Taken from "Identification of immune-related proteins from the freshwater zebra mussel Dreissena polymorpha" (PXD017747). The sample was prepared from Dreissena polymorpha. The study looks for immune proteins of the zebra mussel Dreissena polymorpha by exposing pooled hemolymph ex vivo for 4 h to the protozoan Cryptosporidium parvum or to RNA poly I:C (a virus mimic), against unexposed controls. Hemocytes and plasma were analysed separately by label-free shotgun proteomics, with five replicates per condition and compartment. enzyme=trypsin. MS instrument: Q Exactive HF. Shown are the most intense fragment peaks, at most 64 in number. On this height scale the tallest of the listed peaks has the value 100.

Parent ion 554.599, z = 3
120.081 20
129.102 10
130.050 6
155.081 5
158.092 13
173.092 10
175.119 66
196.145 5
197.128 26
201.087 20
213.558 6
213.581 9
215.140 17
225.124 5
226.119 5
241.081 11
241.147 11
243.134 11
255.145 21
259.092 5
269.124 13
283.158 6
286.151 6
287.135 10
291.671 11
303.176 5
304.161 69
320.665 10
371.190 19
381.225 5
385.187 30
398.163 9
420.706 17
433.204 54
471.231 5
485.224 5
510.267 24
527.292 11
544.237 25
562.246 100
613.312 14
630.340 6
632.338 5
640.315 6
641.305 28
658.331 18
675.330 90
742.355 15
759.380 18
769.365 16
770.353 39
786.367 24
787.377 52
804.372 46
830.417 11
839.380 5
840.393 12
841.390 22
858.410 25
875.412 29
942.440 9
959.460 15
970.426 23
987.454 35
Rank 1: QLREMEAELEEER
Match confidence: very strong, 99%
Also possible: n/a
PTMs: none
Share of listed intensity explained: 82%
Bonds covered: 9 of 12
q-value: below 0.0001
Organism: Dreissena polymorpha
Precursor neutral mass: 1660.775 Da
Order not shown by the fragments: Q1-E4
Marked peaks:
158.092,y1-NH3
173.092,int EA-CO
175.119,y1
201.087,int EA
215.140,int EL-CO
225.124,b2-NH3
241.081,int EE-H2O
243.134,int EL
255.145,b4-H2O++
259.092,int EE
286.151,y2-H2O
287.135,y2-NH3
304.161,y2
320.665,b5-H2O++
381.225,b3-NH3
385.187,b6-H2O++
420.706,b7-H2O++
433.204,y3
485.224,b8-H2O++
510.267,b4-NH3
527.292,b4
544.237,y4-H2O
562.246,y4
630.340,a5
641.305,b5-NH3
658.331,b5
675.330,y5
759.380,a6
769.365,b6-H2O
770.353,b6-NH3
786.367,y6-H2O
787.377,b6
804.372,y6
830.417,a7
841.390,b7-NH3
858.410,b7
875.412,y7
959.460,a8
970.426,b8-NH3
987.454,b8